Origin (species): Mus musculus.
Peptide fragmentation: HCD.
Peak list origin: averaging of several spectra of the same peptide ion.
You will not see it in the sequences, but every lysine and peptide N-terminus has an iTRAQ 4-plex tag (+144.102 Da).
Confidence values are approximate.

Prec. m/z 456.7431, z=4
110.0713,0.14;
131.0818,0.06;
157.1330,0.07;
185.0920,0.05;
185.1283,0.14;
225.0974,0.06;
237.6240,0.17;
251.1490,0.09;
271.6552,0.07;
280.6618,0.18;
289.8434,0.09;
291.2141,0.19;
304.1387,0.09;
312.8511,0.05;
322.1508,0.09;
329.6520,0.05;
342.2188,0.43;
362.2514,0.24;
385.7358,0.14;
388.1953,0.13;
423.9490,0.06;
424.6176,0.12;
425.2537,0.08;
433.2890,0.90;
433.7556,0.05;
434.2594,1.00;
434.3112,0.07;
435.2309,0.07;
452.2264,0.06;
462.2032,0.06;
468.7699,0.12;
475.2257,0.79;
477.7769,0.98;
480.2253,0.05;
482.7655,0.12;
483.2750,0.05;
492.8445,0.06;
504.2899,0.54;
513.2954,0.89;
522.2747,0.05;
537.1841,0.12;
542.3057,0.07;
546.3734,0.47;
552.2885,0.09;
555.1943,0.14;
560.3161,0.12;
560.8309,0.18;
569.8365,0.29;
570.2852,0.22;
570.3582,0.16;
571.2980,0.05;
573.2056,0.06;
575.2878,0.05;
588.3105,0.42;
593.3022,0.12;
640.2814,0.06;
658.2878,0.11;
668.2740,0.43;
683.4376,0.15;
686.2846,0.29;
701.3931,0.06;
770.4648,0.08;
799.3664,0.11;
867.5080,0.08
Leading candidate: SS[+79.9663]SSLLASPSHIAAK
How sure: 0.55
Also possible: S[+79.9663]SSSLLASPSHIAAK (confidence 0.30); SSS[+79.9663]SLLASPSHIAAK (confidence 0.10)
Positional isomers that this scan does not fully resolve.
Taxon: Mus musculus
Annotation, taking the likeliest candidate:
m/z 110.07: imm. H
m/z 157.13: internal-LA-CO
m/z 185.09: internal-SP
m/z 185.13: internal-LA
m/z 225.10: internal-SH
m/z 251.15: internal-HI
m/z 289.84: y7+++
m/z 291.21: y1
m/z 304.14: internal-PSH-H2O
m/z 322.15: internal-PSH
m/z 342.22: y5++
m/z 362.25: y2
m/z 385.74: y6++
m/z 388.20: b3-H3PO4
m/z 425.25: y7-H2O++
m/z 433.29: y3
m/z 434.26: y7++
m/z 435.23: internal-PSHI
m/z 468.77: y8-H2O++
m/z 475.23: b4-H3PO4
m/z 477.78: y8++
m/z 504.29: y9-H2O++
m/z 513.30: y9++
m/z 546.37: y4
m/z 555.19: b4-H2O
m/z 560.83: y10-H2O++
m/z 569.84: y10++
m/z 573.21: b4
m/z 588.31: b5-H3PO4
m/z 658.29: a5
m/z 668.27: b5-H2O
m/z 683.44: y5
m/z 686.28: b5
m/z 701.39: b6-H3PO4
m/z 770.46: y6
m/z 799.37: b6
m/z 867.51: y7